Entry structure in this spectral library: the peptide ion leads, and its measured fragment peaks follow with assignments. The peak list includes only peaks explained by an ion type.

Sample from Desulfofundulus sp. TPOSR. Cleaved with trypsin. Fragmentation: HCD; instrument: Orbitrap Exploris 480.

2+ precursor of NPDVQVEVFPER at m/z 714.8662
(102.056 73) imm E
(120.082 74) imm F
(175.120 189) y1
(184.110 81) a2
(195.078 144) b2-NH3
(201.125 188) int(VE-CO)
(212.104 530) b2
(213.087 133) int(PD)
(229.120 97) int(VE)
(309.123 106) b3-H2O
(310.105 125) b3-NH3
(327.131 162) b3
(398.207 86) a4
(401.217 360) y3
(409.174 122) b4-NH3
(426.201 217) b4
(537.227 125) b5-NH3
(548.285 419) y4
(554.262 104) b5
(647.354 326) y5
(657.839 188) y11++
(776.398 722) y6
(875.468 807) y7
(985.521 104) y8-H2O
(986.504 136) y8-NH3
(1003.527 1000) y8
(1102.596 438) y9
(1217.620 273) y10
Conf.: secure, 99%

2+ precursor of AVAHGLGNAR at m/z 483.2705
(110.072 341) imm H
(143.119 257) a2
(171.114 236) b2
(175.121 78) y1
(181.110 80) int(AH-CO)
(195.088 25) int(HG)
(209.104 142) int(AH)
(242.151 42) b3
(266.127 34) int(AHG)
(351.216 131) a4
(362.698 723) y7++
(379.214 62) b4
(398.217 375) y8++
(417.221 134) y4
(436.237 44) b5
(447.754 43) y9++
(474.259 94) precursor-H2O++
(530.308 131) y5
(549.321 33) b6
(587.330 1000) y6
(724.388 252) y7
(795.425 310) y8
Conf.: secure, 99%

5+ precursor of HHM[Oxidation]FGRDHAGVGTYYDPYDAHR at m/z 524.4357
(110.072 130) imm H
(136.076 1000) imm Y
(159.077 44) int(GT)
(175.120 102) y1
(275.125 59) b2
(379.685 363) y6++
(383.217 153) y3
(388.173 67) b10+++
(473.885 60) b13+++
(498.243 385) y4
(517.722 98) b8++
(581.754 187) b10++
(620.933 86) b16+++
(631.287 51) b11++
(659.793 89) b12++
(661.305 213) y5
(679.306 43) y11++
(701.316 268) b13-H2O++
(710.319 124) b13++
(758.360 341) y6
(782.846 75) b14-H2O++
(791.854 75) b14++
(873.401 79) y7
(930.906 62) b16++
(1036.450 44) y8
Conf.: secure, 98%

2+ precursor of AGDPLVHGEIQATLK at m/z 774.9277
(110.073 184) imm H
(129.103 541) y1-H2O
(130.087 206) y1-NH3
(211.146 113) int(PL)
(215.141 106) int(TL)
(244.096 100) b3
(260.198 133) y2
(361.246 156) y3
(454.234 276) b5
(498.782 242) y9++
(548.321 104) y10++
(553.300 568) b6
(644.383 100) y12-H2O++
(653.382 1000) y12++
(690.357 269) b7
(747.379 155) b8
(766.404 176) precursor-NH3++
(859.495 355) y8
(996.554 957) y9
(1095.620 192) y10
(1289.653 126) b13
Conf.: secure, 99%